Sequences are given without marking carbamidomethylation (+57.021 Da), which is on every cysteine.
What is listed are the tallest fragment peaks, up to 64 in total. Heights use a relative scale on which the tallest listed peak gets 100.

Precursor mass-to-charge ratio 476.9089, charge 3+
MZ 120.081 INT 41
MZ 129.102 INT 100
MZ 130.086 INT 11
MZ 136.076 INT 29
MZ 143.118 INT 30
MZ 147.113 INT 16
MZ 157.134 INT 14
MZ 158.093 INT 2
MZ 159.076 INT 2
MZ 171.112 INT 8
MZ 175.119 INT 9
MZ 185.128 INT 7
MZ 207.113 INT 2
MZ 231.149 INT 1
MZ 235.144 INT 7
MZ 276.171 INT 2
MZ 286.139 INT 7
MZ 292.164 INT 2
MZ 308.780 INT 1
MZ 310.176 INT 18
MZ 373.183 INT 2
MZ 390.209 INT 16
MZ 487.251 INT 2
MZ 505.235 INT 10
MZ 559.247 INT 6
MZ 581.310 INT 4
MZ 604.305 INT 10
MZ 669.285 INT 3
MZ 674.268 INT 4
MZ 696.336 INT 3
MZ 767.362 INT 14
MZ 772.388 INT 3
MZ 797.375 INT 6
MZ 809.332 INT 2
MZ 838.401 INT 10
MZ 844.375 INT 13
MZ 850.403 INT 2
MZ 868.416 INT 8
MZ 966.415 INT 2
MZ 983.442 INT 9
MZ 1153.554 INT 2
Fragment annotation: 147.113 = y1 | 310.176 = y2 | 581.310 = y4 | 696.336 = y5 | 797.375 = y6 | 868.416 = y7 | 983.442 = y8 | 1153.554 = y10 | 276.171 = b2 | 129.102 = y1-H2O | 130.086 = y1-NH3 | 292.164 = y2-H2O | 850.403 = y7-H2O | 966.415 = y8-NH3 | 158.093 = b3-H2O^2+ | 286.139 = internal-GLD | 373.183 = internal-TDR | 120.081 = imm F | 136.076 = imm Y
Top candidate: FKGLDATDRDYK
Assignment confidence: 0.99
Calculated monoisotopic mass: 1427.7045 Da; Precursor mass error: +0.3 ppm; Explained intensity: 60%; Cleavages seen: 8 of 11; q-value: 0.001; Residues whose order the peaks leave open: F1-K2, G3-L4, R9-D10
Likely also present: IAYVDQSR, 2+, precursor 476.25. Ions: 175.119 = y1 | 185.128 = b2 | 390.209 = y3 | 505.235 = y4 | 604.305 = y5 | 838.401 = y7

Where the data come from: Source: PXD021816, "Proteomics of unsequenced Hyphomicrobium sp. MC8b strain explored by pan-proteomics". Sample from Hyphomicrobium sp. MC8b. Sample conditions: strain: MC8b; material: cells; medium: mineral minimal medium; time: exponential phase; genome: PRJEB40967. The protease used was trypsin. Instrument | Q Exactive HF.